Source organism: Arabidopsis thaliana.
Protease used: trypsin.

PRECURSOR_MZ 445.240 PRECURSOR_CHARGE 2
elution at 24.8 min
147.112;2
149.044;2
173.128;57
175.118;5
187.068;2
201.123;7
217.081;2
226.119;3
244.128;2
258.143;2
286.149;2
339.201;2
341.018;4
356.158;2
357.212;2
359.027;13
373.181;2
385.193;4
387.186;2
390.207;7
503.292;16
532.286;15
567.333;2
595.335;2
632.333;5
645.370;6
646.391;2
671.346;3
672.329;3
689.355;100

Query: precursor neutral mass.
Evaluating 2 × (m/z − 1.00728) gives 888.465 Da.

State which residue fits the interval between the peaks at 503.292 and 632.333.
gap=129.041; residue=glutamate (E); residue mass=129.043

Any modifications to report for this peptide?
No, none.

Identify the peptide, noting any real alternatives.
SIGELSQR
Match probability: 99%
Other contenders: n/a

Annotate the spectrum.
689.36 -> y6, 173.13 -> a2, 503.29 -> y4, 201.12 -> b2, 390.21 -> y3, 175.12 -> y1, 632.33 -> y5, 671.35 -> y6-H2O, 672.33 -> y6-NH3, 258.14 -> b3, 286.15 -> y2-NH3, 373.18 -> y3-NH3, 387.19 -> b4

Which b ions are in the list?
b2, b3 and b4.

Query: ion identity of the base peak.
m/z 689.355 represents y6, namely the last 6 residues (GELSQR), charge 1+.